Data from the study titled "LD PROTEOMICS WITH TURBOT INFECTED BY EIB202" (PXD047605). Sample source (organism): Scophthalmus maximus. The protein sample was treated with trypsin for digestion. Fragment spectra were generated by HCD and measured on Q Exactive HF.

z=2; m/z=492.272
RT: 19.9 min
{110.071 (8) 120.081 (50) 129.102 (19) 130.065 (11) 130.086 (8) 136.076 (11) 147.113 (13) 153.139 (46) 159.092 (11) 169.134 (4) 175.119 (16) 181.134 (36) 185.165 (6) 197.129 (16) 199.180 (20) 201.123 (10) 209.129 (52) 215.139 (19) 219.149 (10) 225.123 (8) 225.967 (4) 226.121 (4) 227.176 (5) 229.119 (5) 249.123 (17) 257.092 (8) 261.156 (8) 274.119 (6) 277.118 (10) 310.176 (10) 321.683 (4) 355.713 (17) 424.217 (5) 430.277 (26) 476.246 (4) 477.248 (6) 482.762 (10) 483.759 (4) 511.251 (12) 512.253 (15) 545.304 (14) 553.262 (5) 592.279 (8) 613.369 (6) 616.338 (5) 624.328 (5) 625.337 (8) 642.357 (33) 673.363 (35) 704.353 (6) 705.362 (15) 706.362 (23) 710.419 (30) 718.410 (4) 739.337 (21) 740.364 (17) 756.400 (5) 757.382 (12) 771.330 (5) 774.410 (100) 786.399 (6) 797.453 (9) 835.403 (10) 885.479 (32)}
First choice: WSPAQGPIK [fairly confident]
Modifications: none; Theoretical neutral mass: 982.5236 Da; Explained intensity: 13%; Backbone bonds with an ion: 4 of 8; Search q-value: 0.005
Fragment annotation: 129.102 = y1-H2O, 130.086 = y1-NH3, 147.113 = y1, 159.092 = immonium W, 274.119 = b2, 355.713 = y7++, 483.759 = parent-NH3++, 613.369 = y6, 710.419 = y7, 797.453 = y8